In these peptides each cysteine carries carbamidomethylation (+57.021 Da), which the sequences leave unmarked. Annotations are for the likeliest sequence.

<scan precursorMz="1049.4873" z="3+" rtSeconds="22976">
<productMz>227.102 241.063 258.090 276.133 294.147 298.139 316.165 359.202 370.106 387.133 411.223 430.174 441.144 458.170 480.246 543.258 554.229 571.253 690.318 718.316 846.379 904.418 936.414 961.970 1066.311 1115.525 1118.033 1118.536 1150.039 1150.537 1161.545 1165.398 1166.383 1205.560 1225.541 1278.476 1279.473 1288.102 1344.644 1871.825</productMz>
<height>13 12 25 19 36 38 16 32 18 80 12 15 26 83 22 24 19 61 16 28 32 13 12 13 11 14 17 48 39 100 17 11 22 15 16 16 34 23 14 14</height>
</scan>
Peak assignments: 359.202: y3 | 690.318: y6 | 961.970: y17(2+) | 1115.525: y20(2+) | 904.418: y16-18(2+)
Matches: {"MDNDQSLLGSYPVEDNMIIHAIDTDPSR": "toss-up"}
Precursor neutral mass: 3145.440 Da

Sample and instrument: This sample is of Trichoplax sp. H2 origin. Digestion: trypsin. Mass spectrometer: Q Exactive. Fragmentation method: HCD.